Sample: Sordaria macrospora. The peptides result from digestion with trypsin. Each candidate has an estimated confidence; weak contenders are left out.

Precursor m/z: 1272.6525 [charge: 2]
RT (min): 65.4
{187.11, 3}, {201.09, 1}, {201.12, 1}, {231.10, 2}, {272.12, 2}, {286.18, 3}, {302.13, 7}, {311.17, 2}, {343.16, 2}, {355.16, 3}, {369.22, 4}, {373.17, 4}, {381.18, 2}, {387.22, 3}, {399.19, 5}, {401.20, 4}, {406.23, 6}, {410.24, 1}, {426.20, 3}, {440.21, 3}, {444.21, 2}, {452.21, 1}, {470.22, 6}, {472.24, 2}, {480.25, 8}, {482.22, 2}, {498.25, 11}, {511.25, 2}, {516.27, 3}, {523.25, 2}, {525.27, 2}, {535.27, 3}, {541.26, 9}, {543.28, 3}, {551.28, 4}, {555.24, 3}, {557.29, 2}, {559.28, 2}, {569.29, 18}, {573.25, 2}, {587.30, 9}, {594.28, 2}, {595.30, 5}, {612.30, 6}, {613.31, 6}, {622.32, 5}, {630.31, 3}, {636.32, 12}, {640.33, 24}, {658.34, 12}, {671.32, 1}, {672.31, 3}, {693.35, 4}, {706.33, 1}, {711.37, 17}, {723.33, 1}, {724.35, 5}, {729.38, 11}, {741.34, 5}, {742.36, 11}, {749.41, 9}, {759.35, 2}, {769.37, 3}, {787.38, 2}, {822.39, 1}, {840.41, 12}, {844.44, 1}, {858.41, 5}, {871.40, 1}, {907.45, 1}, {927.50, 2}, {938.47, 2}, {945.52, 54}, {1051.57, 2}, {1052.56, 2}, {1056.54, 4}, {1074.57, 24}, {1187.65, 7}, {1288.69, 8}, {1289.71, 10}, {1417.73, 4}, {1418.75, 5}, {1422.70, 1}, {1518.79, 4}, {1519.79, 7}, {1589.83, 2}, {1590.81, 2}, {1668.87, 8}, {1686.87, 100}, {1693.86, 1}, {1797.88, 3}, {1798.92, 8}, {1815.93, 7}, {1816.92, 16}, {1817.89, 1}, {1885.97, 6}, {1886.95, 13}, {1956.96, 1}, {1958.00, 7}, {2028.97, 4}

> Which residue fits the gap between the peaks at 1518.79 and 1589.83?
The spacing of 71.04 matches alanine (A), whose residue mass is 71.04.

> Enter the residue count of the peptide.
Length: 25 residues.

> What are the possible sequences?
SVVTEAAAEPATETIEPVITESATK [confident]

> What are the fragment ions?
ion	m/z
b2	187.11
EA internal	201.09
VT internal	201.12
TE internal	231.10
EAA internal	272.12
b3	286.18
TEA internal	302.13
EAAA internal	343.16
b4-H2O	369.22
TEAA internal	373.17
b4	387.22
EPAT internal	399.19
VTEA internal	401.20
y4	406.23
b5-H2O	498.25
b5	516.27
y5	535.27
b6-H2O	569.29
b6	587.30
y6	636.32
b7-H2O	640.33
b7	658.34
b8-H2O	711.37
b8	729.38
y7	749.41
b9-H2O	840.41
b9	858.41
y9	945.52
y10-H2O	1056.54
y10	1074.57
y11	1187.65
y12	1288.69
y12 M+1	1289.71
y13	1417.73
y13 M+1	1418.75
y14	1518.79
y14 M+1	1519.79
y15	1589.83
y16-H2O	1668.87
y16	1686.87
y17	1815.93
y18	1886.95
y19	1958.00

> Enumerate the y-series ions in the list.
y4, y5, y6, y7, y9, y10, y11, y12, y13, y14, y15, y16, y17, y18 and y19.

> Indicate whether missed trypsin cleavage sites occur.
Missed cleavages: none.